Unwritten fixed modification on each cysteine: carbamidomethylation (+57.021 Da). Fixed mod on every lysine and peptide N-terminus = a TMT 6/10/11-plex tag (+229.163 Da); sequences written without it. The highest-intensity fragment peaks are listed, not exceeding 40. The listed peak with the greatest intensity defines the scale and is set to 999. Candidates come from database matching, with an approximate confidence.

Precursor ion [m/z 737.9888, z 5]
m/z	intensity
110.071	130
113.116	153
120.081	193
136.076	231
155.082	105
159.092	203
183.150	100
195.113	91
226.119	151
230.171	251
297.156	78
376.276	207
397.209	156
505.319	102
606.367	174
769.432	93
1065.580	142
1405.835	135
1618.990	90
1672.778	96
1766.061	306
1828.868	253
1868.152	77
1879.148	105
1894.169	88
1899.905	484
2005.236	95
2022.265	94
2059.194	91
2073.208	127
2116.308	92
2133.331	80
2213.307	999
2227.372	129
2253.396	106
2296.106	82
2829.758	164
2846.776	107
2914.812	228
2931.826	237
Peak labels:
y1: 376.276
y2: 505.319
y3: 606.367
y4: 769.432
y8: 1065.580
b12: 1672.778
b14: 1828.868
b15: 1899.905
b19: 2296.106
internal-GAP: 226.119
internal-PGAA: 297.156
internal-PIAD: 397.209
imm H: 110.071
imm F: 120.081
imm Y: 136.076
cleaved tag: 230.171
Likeliest peptide: DCFIIYQGHHGDVGAPIADVILPGAAYTEK
Confidence: probable, 90%
Error: +1.6 ppm | Matched intensity: 41% | Bonds covered: 9 of 29 | Protein's organism: Homo sapiens | Neutral mass: 3684.908 Da | Residues the ladder does not order: D1-D12, V13-G14, P16-D19, V20-L22, P23-A26

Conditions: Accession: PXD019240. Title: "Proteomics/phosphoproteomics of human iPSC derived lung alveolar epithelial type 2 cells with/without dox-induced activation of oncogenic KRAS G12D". Source species: Homo sapiens. Experimental condition: strain: iPSC line with NKX2-1 GFP and SFTPC tdTomato reporters; material: iPSC-derived alveolar epithelial type 2 cells; genotype: doxycycline-inducible KRAS G12D in AAVS1; extract: whole proteome; tmt mix: doxycycline vs vehicle. enzyme=trypsin. These spectra were measured on Q Exactive HF-X. Multiply charged fragments may be listed at their singly charged m/z, since the data were charge-deconvoluted.